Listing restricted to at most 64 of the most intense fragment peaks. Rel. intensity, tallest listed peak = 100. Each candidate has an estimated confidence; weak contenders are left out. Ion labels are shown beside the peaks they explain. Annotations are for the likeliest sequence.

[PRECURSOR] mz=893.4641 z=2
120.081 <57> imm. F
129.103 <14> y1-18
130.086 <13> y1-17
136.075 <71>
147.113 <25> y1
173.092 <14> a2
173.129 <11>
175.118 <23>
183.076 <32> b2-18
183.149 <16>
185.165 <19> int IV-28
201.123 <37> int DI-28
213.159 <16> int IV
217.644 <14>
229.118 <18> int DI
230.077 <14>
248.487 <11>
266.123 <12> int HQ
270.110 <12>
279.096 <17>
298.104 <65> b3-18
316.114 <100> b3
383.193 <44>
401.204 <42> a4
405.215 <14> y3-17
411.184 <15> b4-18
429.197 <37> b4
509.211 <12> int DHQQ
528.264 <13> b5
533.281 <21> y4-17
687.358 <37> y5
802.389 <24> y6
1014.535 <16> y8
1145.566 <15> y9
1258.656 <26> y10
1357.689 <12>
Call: EADIVLMLVDHQQFK
ID confidence: confident, 99%
Mods: none | Chemical formula: C80H128N20O24S | Monoisotopic mass: 1784.9131 Da | Cleavages seen: 8 of 14 | Species: Proteus mirabilis | Residues the ladder does not order: E1-D3, L8-V9, H11-F14

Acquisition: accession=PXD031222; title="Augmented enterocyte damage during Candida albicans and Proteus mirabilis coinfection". Species listed for the study: Candida albicans and Proteus mirabilis HI4320. Enzyme: trypsin. The instrument in this experiment was Q Exactive HF.